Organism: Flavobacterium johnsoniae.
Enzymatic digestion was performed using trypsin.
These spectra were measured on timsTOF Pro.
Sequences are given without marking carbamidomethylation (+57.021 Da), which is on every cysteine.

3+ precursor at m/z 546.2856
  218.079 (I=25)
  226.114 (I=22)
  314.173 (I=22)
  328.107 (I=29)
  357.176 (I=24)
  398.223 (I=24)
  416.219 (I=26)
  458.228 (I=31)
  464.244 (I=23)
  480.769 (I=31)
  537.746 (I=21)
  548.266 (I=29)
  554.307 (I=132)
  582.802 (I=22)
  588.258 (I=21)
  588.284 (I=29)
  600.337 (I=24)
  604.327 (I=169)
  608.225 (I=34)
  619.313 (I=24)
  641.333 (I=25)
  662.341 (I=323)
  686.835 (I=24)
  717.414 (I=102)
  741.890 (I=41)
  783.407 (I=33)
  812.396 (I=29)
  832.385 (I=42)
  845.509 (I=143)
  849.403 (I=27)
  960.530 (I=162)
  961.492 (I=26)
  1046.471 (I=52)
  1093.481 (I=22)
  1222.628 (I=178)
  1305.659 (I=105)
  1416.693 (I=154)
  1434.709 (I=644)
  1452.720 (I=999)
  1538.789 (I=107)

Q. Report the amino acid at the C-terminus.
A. K, that is, lysine.

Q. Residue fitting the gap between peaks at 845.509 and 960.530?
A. Observed difference: 115.021. Matching residue: aspartate (D). Residue mass: 115.027.

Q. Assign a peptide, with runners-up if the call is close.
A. AIETDFDKINETLK
Est. probability: 0.99

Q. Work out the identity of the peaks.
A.
- 314.17: b3
- 357.18: internal INE
- 458.23: internal INET
- 480.77: y8++
- 554.31: y9++
- 604.33: y5
- 662.34: y11++
- 717.41: y6
- 783.41: y13++
- 845.51: y7
- 960.53: y8
- 1222.63: y10
- 1305.66: y11-H2O
- 1434.71: y12-H2O
- 1452.72: y12